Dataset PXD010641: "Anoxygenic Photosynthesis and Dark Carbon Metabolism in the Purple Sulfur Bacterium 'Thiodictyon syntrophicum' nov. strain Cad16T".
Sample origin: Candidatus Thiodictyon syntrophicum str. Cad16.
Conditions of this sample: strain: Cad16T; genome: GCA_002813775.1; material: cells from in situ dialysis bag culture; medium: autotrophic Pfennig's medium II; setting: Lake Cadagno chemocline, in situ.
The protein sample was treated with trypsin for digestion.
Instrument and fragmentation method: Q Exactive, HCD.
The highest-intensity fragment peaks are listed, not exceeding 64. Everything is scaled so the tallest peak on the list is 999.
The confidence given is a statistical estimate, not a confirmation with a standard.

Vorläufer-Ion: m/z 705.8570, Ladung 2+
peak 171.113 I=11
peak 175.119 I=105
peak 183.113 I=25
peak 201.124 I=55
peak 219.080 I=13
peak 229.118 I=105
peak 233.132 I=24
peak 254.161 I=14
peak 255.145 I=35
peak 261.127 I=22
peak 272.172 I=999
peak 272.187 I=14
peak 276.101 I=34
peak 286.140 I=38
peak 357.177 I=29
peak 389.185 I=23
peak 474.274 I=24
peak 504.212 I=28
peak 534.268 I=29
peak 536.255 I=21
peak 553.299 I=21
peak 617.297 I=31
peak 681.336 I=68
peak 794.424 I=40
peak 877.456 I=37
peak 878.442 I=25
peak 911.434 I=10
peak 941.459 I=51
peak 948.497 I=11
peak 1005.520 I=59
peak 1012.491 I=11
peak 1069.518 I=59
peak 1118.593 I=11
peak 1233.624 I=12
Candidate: IDLGAM[+15.9949]LFFDPR 0.99
Theoretical neutral mass: 1409.7013 Da
Error: -1.3 ppm
Cleavages seen: 9 of 11
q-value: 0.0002
Protein: Cytochrome C peroxidase (THSYN_18875, A0A2K8UB42)
Position in protein: 56-67
Taxon: Candidatus Thiodictyon
Observed mass: 1409.699 Da
Order taken from the database: I1-D2, F9-D10
Peaks accounted for: 171.113 [internal LG]; 175.119 [y1]; 201.124 [a2]; 219.080 [internal AM[+15.9949]]; 229.118 [b2]; 233.132 [internal M[+15.9949]L-CO]; 254.161 [y2-H2O]; 255.145 [y2-NH3]; 261.127 [internal M[+15.9949]L]; 272.172 [y2]; 276.101 [internal GAM[+15.9949]]; 286.140 [internal DLG]; 357.177 [internal DLGA]; 389.185 [internal LGAM[+15.9949]]; 534.268 [y4]; 553.299 [b6-CH4SO]; 617.297 [b6]; 681.336 [y5]; 794.424 [y6]; 877.456 [b8]; 941.459 [y7]; 948.497 [y8-CH4SO]; 1005.520 [y9-CH4SO]; 1012.491 [y8]; 1069.518 [y9]; 1118.593 [y10-CH4SO]; 1233.624 [y11-CH4SO]